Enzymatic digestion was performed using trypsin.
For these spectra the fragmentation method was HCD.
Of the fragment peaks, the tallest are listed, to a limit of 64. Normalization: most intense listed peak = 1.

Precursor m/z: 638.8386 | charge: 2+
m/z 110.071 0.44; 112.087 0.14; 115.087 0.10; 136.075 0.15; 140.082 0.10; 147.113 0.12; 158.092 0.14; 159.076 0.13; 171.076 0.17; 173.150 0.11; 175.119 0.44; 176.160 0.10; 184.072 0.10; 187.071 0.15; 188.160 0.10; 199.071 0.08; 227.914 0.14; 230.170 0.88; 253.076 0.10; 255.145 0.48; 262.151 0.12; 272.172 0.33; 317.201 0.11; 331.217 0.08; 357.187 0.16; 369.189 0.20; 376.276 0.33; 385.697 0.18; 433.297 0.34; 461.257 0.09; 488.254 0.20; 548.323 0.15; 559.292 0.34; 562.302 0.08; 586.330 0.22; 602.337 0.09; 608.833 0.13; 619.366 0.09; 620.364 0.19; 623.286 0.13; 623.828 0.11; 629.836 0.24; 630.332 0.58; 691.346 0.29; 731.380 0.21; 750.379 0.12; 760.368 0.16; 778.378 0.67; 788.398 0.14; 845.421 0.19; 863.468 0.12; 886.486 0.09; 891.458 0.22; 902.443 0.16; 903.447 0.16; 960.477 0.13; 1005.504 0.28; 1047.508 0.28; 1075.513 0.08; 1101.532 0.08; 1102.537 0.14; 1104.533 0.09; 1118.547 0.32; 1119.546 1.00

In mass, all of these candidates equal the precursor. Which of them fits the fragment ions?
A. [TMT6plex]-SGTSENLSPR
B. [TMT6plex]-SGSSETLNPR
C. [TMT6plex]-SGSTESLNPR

C fits best. Match counts for b and y ions: 10 for A, 10 for B and 12 for C.

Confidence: 99%
Ions assigned:
  112.09 Imm-R-NH3
  158.09 y1-NH3
  175.12 y1
  230.17 intact tag
  255.15 y2-NH3
  272.17 y2
  317.20 b1
  369.19 y3-NH3
  461.26 b3
  562.30 b4
  586.33 y5
  629.84 precursor-H2O²⁺
  630.33 precursor-NH3²⁺
  691.35 b5
  750.38 a6
  760.37 b6-H2O
  778.38 b6
  863.47 a7
  891.46 b7
  903.45 y8
  960.48 y9
  1005.50 b8